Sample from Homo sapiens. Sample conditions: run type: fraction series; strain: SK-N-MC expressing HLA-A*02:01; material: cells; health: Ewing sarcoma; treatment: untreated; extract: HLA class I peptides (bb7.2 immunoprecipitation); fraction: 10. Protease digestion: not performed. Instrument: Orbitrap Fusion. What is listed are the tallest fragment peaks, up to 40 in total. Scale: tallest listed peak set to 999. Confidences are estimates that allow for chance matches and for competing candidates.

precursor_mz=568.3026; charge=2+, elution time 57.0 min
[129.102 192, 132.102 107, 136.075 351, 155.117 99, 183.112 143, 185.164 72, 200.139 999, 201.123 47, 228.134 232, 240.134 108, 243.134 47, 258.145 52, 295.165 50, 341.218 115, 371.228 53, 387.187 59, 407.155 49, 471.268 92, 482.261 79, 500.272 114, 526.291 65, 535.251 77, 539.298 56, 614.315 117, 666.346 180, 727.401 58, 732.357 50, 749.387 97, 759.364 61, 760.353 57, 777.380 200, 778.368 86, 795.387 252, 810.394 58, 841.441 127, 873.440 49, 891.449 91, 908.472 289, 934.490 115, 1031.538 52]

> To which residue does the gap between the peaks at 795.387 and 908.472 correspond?
Delta = 113.085; match: leucine or isoleucine (L/I) (residue mass 113.084).

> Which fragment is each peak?
132.102  y1 +L
295.165  y2 +Y
666.346  y5 +KEN
795.387  y6 +E
908.472  y7 +L
228.134  b2 +NL
341.218  b3 +L
727.401  b6 +EKE
841.441  b7 +N
777.380  y6-H2O
778.368  y6-NH3
891.449  y7-NH3
200.139  a2
240.134  internal EK-H2O
243.134  internal LE
258.145  internal EK
371.228  internal LEK
387.187  internal EKE
407.155  internal ENY
500.272  internal LEKE
535.251  internal KENY
136.075  imm Y

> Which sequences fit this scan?
- NLLEKENYL | 0.99

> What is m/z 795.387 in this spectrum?
m/z 795.387 is assigned as y6, that is, the last 6 residues (EKENYL), charge 1+.

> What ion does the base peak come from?
For m/z 200.139, the assignment is a2: the first 2 residues (NL), charge 1+, minus CO.